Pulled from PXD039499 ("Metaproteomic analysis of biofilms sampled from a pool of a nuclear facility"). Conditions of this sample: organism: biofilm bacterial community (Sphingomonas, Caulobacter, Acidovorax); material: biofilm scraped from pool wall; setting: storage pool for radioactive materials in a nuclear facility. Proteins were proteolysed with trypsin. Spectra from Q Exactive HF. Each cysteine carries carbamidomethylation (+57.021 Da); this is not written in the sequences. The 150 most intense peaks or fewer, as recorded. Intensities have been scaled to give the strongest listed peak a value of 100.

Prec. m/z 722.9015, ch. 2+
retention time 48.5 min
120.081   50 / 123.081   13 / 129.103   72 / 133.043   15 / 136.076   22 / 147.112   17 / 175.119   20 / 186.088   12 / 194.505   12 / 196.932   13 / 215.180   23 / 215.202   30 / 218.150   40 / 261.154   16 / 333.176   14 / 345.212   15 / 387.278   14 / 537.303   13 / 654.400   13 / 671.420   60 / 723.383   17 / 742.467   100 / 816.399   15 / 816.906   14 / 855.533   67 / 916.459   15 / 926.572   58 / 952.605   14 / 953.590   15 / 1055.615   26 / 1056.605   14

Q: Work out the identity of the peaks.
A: 120.081 immonium F; 175.119 y1; 186.088 int(GQ); 387.278 y3; 654.400 y6-NH3; 671.420 y6; 742.467 y7; 855.533 y8; 926.572 y9; 1055.615 y10

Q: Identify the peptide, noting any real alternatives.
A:
1. FGGQEAIAGNILVR | almost certain, 99%